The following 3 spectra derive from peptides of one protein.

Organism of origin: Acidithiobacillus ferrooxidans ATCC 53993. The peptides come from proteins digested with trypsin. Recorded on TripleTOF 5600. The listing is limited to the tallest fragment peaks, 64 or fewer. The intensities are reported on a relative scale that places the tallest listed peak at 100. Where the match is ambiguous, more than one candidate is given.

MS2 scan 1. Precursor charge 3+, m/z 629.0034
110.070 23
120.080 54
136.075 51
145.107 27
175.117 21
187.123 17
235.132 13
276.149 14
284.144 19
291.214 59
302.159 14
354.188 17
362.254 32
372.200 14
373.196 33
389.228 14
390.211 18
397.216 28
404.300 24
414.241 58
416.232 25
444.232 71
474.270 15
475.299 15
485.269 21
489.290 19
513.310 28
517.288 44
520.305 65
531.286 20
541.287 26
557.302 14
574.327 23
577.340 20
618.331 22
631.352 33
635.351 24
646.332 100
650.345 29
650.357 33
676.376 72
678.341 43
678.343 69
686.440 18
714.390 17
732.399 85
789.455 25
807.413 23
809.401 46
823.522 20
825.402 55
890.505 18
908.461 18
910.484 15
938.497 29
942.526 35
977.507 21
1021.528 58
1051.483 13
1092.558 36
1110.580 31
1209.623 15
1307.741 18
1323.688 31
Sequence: (itraq4)-MLQEYVSTLYVPAAR
Posterior probability: 99%
Runners-up: none found
Annotated peaks:
175.117 → y1
414.241 → y4
513.310 → y5
676.376 → y6
789.455 → y7
890.505 → y8
276.149 → b1
389.228 → b2
517.288 → b3
646.332 → b4
809.401 → b5
908.461 → b6
1209.623 → b9
397.216 → y4-NH3
489.290 → a3
136.075 → Imm-Y
145.107 → cleaved tag

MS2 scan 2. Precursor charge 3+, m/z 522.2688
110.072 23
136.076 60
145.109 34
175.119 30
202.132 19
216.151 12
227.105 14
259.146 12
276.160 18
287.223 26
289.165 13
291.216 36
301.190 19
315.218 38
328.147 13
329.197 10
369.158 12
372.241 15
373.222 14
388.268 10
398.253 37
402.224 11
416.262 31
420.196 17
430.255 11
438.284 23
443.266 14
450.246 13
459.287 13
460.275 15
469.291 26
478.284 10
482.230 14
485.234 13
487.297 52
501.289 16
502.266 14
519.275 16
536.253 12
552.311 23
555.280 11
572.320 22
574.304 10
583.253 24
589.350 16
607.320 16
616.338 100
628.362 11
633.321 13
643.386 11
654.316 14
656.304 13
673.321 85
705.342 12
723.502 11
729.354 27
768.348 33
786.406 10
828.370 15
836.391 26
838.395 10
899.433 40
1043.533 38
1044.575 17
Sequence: (itraq4)-GITAELYGGGPETR
Posterior probability: 99%
Runners-up: none found
Annotated peaks:
175.119 → y1
502.266 → y4
673.321 → y7
836.391 → y8
202.132 → b1
315.218 → b2
416.262 → b3
487.297 → b4
616.338 → b5
485.234 → y4-NH3
656.304 → y7-NH3
398.253 → b3-H2O
469.291 → b4-H2O
287.223 → a2
388.268 → a3
227.105 → internal PE
136.076 → Imm-Y
145.109 → cleaved tag

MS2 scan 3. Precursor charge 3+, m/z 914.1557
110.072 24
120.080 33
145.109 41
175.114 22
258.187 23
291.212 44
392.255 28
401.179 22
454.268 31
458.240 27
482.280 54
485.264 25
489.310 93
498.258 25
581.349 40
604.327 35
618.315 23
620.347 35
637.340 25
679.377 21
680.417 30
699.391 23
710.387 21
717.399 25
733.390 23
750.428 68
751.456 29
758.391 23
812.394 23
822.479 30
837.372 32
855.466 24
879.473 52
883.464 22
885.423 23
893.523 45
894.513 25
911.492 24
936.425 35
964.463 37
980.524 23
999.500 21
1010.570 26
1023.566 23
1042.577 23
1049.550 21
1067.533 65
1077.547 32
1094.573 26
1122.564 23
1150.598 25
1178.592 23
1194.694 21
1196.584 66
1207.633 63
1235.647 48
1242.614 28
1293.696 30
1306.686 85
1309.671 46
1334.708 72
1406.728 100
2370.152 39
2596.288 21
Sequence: (itraq4)-IIPYREGC(mmts)LVPLESTEILWYR
Posterior probability: 90%
Runners-up: none found
Annotated peaks:
637.340 → y4
750.428 → y5
879.473 → y6
980.524 → y7
1067.533 → y8
1196.584 → y9
1309.671 → y10
1406.728 → y11
2370.152 → y19
1122.564 → b8
1235.647 → b9
618.315 → b9 2+
1334.708 → b10
733.390 → y5-NH3
1049.550 → y8-H2O
1178.592 → y9-H2O
145.109 → cleaved tag

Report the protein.
Alpha-glucan family phosphorylase (DN052_00435, A0A2W1KGM1).

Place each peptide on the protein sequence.
GITAELYGGGPETR (232-245), MLQEYVSTLYVPAAR (698-712), IIPYREGCLVPLESTEILWYR (821-841).

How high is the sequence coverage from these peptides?
Out of 841 residues, 50; that is 6%.